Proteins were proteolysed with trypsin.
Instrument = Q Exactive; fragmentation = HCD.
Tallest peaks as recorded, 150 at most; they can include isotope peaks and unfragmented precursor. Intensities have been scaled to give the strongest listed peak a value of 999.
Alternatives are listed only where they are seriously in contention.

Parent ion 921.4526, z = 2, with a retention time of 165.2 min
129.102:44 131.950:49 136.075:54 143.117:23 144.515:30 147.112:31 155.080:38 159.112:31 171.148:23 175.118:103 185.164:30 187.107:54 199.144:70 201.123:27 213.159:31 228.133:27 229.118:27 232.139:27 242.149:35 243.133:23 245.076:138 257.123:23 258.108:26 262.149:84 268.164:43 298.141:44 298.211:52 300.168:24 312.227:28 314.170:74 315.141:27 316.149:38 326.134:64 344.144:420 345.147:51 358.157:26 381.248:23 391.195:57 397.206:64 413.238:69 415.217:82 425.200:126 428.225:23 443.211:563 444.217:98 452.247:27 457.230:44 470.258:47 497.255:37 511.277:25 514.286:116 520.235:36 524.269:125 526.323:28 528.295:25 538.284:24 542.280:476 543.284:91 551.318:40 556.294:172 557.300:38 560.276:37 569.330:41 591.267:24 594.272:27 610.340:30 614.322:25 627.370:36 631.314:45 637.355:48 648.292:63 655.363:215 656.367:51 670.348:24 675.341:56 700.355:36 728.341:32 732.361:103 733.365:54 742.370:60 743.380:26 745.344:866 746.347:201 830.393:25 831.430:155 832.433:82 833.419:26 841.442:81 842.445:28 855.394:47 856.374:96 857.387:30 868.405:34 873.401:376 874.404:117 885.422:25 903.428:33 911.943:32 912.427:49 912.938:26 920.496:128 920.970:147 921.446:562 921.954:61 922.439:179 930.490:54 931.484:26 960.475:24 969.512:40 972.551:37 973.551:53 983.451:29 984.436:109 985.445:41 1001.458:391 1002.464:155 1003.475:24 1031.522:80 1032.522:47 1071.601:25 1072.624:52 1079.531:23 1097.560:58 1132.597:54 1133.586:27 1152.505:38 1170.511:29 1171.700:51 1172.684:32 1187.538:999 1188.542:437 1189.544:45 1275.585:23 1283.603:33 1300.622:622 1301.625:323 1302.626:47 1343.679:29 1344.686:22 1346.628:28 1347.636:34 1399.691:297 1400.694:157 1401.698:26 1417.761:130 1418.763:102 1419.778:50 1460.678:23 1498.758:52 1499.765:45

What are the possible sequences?
EDVVVIWQQPGAEESR
Confidence: confident, 99%
Next best: none

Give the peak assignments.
[(175.118, "y1 +R"), (262.149, "y2 +S"), (391.195, "y3 +E"), (520.235, "y4 +E"), (591.267, "y5 +A"), (648.292, "y6 +G"), (745.344, "y7 +P"), (873.401, "y8 +Q"), (1001.458, "y9 +Q"), (1187.538, "y10 +W"), (594.272, "y10 2+"), (1300.622, "y11 +I"), (1399.691, "y12 +V"), (700.355, "y12 2+"), (1498.758, "y13 +V"), (245.076, "b2 +ED"), (344.144, "b3 +V"), (443.211, "b4 +V"), (542.280, "b5 +V"), (655.363, "b6 +I"), (841.442, "b7 +W"), (1097.560, "b9 +QQ"), (855.394, "y8-H2O"), (856.374, "y8-NH3"), (983.451, "y9-H2O"), (984.436, "y9-NH3"), (1170.511, "y10-NH3"), (1283.603, "y11-NH3"), (326.134, "b3-H2O"), (425.200, "b4-H2O"), (524.269, "b5-H2O"), (637.355, "b6-H2O"), (316.149, "a3"), (415.217, "a4"), (514.286, "a5"), (627.370, "a6"), (921.446, "precursor 2+"), (155.080, "internal-PG"), (171.148, "internal-VV-CO"), (185.164, "internal-VI-CO"), (199.144, "internal-VV"), (213.159, "internal-VI"), (257.123, "internal-QQ"), (258.108, "internal-GAE"), (298.211, "internal-VVV"), (300.168, "internal-IW"), (312.227, "internal-VVI"), (314.170, "internal-DVV"), (315.141, "internal-WQ"), (413.238, "internal-DVVV"), (428.225, "internal-IWQ"), (345.147, "b3 M+1"), (444.217, "b4 M+1"), (543.284, "b5 M+1"), (656.367, "b6 M+1"), (746.347, "y7 M+1"), (842.445, "b7 M+1"), (874.404, "y8 M+1"), (921.954, "precursor 2+ M+1"), (985.445, "y9-NH3 M+1"), (1002.464, "y9 M+1"), (1003.475, "y9 M+2"), (1188.542, "y10 M+1"), (1189.544, "y10 M+2"), (1301.625, "y11 M+1"), (1302.626, "y11 M+2"), (1400.694, "y12 M+1"), (1401.698, "y12 M+2"), (1499.765, "y13 M+1")]